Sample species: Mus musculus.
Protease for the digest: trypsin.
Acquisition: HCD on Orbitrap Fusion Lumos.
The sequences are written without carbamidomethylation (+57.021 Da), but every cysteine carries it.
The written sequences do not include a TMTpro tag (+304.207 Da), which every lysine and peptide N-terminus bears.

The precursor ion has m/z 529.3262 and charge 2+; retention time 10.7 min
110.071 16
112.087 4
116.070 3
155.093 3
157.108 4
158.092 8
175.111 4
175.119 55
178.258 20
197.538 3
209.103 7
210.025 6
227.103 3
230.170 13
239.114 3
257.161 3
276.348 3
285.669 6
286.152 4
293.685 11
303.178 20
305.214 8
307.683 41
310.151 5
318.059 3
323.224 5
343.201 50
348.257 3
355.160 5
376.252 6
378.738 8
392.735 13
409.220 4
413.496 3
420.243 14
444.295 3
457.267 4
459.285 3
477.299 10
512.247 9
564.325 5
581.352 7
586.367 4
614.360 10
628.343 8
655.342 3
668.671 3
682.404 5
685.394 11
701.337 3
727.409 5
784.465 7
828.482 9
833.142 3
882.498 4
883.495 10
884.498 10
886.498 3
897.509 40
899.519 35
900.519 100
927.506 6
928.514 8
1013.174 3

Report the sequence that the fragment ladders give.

The precursor's neutral mass is 1056.638 Da, given m/z 529.3262 and charge 2+.

The y ions, taken from the C-terminus, build up from water plus a proton (19.018):
y1 175.119: +156.101 = R
y(n) 444.295: +269.176 = perhaps L/I + R (order unknown)
y(n) 581.352: +137.057 = H
y(n) 682.404: +101.052 = T
Gap from the last y ion to MH+: 375.24 = A with the terminal +304.21

From a start of one proton (1.007), the b ions read from the N-terminal end:
b1 376.252: +375.245 = A with the terminal +304.21
b2 477.299: +101.047 = T
b3 614.360: +137.061 = H
b4 685.394: +71.034 = A
b5 784.465: +99.071 = V
The gap from the last b ion to the whole peptide (MH+, less water) is 255.17, which corresponds to perhaps R + V (order unknown)

b 784.465 plus y 175.119 differs from the neutral mass plus two protons by 99.07 = V

ATHAVVR is the matched peptide, and its calculated mass is 1056.636 Da.

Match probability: 99%
Peak assignments: 110.071 [immonium H] | 112.087 [immonium R-NH3] | 157.108 [y1-H2O] | 158.092 [y1-NH3] | 175.119 [y1] | 257.161 [y2-NH3] | 305.214 [cleaved tag] | 310.151 [int(THA)] | 343.201 [b4(2+)] | 348.257 [a1] | 376.252 [b1] | 392.735 [b5(2+)] | 409.220 [int(THAV)] | 444.295 [y4] | 459.285 [b2-H2O] | 477.299 [b2] | 564.325 [y5-NH3] | 581.352 [y5] | 586.367 [a3] | 614.360 [b3] | 682.404 [y6] | 685.394 [b4] | 784.465 [b5]